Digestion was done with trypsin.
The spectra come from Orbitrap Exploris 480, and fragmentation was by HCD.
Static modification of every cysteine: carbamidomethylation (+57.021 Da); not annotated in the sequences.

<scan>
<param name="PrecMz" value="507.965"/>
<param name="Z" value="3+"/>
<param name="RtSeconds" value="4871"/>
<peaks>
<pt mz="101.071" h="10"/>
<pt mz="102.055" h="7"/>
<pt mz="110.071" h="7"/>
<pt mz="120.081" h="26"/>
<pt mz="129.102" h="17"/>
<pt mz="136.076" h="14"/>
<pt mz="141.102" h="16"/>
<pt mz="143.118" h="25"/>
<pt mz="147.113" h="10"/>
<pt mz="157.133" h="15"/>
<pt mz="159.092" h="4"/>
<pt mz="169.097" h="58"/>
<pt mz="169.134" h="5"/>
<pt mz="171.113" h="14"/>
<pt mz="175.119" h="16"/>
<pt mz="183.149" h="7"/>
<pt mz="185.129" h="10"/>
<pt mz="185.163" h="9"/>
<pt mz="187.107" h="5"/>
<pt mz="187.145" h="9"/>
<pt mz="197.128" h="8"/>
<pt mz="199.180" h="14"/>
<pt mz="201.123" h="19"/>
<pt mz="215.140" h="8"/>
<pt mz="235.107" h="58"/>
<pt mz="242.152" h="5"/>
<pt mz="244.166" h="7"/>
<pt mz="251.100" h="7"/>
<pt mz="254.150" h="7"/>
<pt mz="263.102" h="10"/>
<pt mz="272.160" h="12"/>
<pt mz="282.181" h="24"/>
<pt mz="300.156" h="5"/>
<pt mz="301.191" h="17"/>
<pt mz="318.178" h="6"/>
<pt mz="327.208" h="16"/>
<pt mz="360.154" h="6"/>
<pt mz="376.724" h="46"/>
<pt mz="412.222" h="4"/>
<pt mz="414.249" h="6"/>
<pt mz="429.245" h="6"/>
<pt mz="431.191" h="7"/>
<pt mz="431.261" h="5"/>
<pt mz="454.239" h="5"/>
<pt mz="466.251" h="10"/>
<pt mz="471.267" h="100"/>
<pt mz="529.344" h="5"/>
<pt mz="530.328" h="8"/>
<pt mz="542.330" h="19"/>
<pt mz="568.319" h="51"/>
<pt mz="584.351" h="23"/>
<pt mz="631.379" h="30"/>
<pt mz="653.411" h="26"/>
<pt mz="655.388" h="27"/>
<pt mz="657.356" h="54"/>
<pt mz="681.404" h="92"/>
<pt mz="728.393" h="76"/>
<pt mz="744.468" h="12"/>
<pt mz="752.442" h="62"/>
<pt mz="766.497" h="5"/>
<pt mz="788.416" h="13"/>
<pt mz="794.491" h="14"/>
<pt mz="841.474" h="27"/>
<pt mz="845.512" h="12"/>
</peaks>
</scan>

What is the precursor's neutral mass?
1520.873 Da, from (m/z − 1.00728) × 3.

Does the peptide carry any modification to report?
Modifications to report: none.

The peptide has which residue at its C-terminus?
That is lysine (K).

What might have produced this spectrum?
SGRPIGILADLQGPK
Confidence: very high

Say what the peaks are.
ion	m/z
immonium Q	101.071
y1-H2O	129.102
y1	147.113
y2	244.166
LAD internal	300.156
y3	301.191
y4-NH3	412.222
y4	429.245
y5	542.330
b6	568.319
a7	653.411
y6	657.356
b7	681.404
y7	728.393
a8	766.497
b8	794.491
y8	841.474